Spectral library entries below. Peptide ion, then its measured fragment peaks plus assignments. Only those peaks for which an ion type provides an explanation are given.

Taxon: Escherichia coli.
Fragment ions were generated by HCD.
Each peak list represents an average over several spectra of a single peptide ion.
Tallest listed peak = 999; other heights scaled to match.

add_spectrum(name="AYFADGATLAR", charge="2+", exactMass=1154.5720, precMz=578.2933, mz=[86.10, 120.08, 136.08, 175.12, 207.11, 235.11, 246.16, 588.35, 703.37, 921.48], intensity=[999, 661, 498, 634, 376, 273, 135, 236, 215, 143], ion=["immonium L/I", "immonium F", "immonium Y", "y(1)", "a(2)", "b(2)", "y(2)", "y(6)", "y(7)", "y(9)"])
Est. probability: 99%

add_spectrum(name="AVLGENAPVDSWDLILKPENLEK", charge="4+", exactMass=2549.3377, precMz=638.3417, mz=[186.09, 187.07, 197.13, 199.11, 227.10, 228.13, 229.12, 242.19, 258.14, 274.12, 276.15, 284.20, 300.16, 301.11, 312.15, 341.14, 355.20, 372.15, 383.19, 399.19, 414.20, 415.20, 469.24, 503.28, 504.17, 567.27, 583.27, 584.31, 655.34, 700.29, 711.37, 712.34, 729.38, 850.44, 857.47, 948.51, 970.56, 1083.63, 1196.73, 1311.76], intensity=[133, 132, 235, 94, 198, 66, 78, 109, 127, 104, 97, 85, 125, 264, 344, 116, 116, 193, 125, 102, 122, 84, 77, 130, 176, 139, 95, 180, 298, 201, 118, 104, 999, 230, 394, 324, 519, 172, 146, 117], ion=["internal NA", "internal GE", "internal PV", "internal PE-28", "internal PE", "internal NL", "internal DL", "internal LK", "y(2)-18", "internal SW", "y(2)", "b(3)", "internal LGE", "internal GEN", "internal PVD", "internal PEN", "internal KPE", "internal GENA", "internal APVD", "internal PVDS", "internal LGEN", "internal WDL", "internal KPEN", "y(4)", "internal DSWD", "b(6)-17", "internal PENLE", "b(6)", "b(7)", "internal PVDSWD", "y(6)-18", "y(6)-17", "y(6)", "y(14)^2", "y(7)", "y(16)^2", "y(8)", "y(9)", "y(10)", "y(11)"])
Est. probability: 99%